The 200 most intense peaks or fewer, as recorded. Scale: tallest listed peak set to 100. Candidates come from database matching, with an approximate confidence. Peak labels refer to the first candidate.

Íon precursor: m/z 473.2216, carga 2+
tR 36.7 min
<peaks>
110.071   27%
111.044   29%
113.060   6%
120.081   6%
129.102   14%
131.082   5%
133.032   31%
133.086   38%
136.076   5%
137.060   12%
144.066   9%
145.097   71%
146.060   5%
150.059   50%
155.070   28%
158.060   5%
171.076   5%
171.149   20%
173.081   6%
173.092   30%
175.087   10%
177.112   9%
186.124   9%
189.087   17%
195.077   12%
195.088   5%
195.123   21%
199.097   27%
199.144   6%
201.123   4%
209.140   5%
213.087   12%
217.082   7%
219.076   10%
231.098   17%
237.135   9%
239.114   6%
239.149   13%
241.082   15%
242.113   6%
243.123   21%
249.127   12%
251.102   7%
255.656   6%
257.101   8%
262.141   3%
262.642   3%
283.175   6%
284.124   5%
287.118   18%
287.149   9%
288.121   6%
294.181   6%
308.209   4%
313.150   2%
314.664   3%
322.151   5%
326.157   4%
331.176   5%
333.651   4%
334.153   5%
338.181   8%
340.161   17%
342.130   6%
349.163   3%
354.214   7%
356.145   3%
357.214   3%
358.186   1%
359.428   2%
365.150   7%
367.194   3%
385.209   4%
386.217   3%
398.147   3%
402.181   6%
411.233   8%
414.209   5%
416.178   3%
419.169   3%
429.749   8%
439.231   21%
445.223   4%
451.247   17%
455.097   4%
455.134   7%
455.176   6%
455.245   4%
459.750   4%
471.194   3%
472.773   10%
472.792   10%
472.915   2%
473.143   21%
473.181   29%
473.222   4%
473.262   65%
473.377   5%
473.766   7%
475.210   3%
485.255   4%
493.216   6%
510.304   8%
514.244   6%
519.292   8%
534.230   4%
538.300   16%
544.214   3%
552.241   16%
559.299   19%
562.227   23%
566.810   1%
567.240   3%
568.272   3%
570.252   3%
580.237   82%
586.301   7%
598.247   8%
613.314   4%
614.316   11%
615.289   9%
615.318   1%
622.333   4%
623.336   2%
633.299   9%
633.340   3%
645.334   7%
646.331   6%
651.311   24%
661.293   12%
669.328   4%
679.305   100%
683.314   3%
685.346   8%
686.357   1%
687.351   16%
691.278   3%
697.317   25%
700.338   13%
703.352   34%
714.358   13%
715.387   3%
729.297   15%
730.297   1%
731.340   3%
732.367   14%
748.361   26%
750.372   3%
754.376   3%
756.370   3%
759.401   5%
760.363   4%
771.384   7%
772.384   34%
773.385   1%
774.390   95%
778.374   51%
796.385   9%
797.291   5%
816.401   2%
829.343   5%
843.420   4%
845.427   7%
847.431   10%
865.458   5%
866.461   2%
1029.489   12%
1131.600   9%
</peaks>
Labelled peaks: 110.07 -> immonium H, 150.06 -> y1, 231.10 -> a2, 241.08 -> b2-18, 249.13 -> y2, 322.15 -> internal TTH-18, 338.18 -> internal THV, 340.16 -> internal TTH, 342.13 -> b3-18, 349.16 -> b6^2, 439.23 -> internal TTHV, 473.22 -> p^2, 485.26 -> y4, 570.25 -> a5, 580.24 -> b5-18, 586.30 -> y5, 598.25 -> b5, 679.31 -> b6-18, 687.35 -> y6, 697.32 -> b6, 778.37 -> b7-18, 796.39 -> b7
Peptide call: EETTHVVM
Posterior probability: 99%
Mods: none | Elemental formula: C39H64N10O15S | Theoretical neutral mass: 944.4273 Da | Error: +1.4 ppm | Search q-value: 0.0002 | Protein: Breast cancer type 1 susceptibility protein (BRCA1, P38398) | Protein positions: 1682-1689 | Order taken from the database: none

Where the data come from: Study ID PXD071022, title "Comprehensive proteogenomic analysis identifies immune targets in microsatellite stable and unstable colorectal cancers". The sample was obtained from Homo sapiens. The peptides went into the measurement without being digested by a protease. Measured on Orbitrap Ascend.